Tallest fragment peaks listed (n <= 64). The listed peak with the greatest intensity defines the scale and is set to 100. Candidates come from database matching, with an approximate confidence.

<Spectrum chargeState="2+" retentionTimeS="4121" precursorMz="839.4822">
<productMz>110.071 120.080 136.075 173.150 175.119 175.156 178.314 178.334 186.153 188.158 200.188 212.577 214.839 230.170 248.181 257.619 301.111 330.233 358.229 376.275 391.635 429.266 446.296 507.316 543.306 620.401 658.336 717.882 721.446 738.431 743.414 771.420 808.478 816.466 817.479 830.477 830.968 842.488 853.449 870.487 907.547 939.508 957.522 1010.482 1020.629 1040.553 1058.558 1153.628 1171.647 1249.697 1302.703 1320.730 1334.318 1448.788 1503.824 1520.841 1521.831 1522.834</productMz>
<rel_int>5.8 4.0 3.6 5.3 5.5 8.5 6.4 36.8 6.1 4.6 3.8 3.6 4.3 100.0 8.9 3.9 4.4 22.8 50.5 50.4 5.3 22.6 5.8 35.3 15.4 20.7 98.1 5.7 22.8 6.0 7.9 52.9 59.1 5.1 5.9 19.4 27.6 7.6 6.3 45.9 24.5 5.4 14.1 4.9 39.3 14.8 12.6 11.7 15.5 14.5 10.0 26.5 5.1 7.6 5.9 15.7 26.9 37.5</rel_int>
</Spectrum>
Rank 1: (tmt)-QANDLVSTLMK(tmt) (prob. 99%)
Mods: a TMT 6/10/11-plex tag on the N-terminus and a TMT 6/10/11-plex tag on K11; Precursor error: -2.3 ppm; Intensity explained: 77%; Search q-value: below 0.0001; From protein: Unconventional myosin-Ie (MYO1E, Q12965); Protein's organism: Homo sapiens; Measured neutral mass: 1676.950 Da; Stretches of unproven order: none
Peaks accounted for:
230.170,whole tag
301.111,int(AND)
330.233,a1
358.229,b1
376.275,y1
429.266,b2
507.316,y2
543.306,b3
620.401,y3
658.336,b4
721.446,y4
771.420,b5
808.478,y5
830.477,p-H2O^2+
830.968,p-NH3^2+
842.488,a6
853.449,b6-NH3
870.487,b6
907.547,y6
939.508,b7-H2O
957.522,b7
1020.629,y7
1040.553,b8-H2O
1058.558,b8
1153.628,b9-H2O
1171.647,b9
1249.697,y9
1302.703,b10
1320.730,y10

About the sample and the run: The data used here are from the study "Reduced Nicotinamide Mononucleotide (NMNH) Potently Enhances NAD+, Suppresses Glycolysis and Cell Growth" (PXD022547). Sample organism: Homo sapiens. Recorded for this sample: material: cultured cells. Protein digestion was performed with trypsin. The fragmentation method was HCD, and the measurements were made on Orbitrap Fusion Lumos.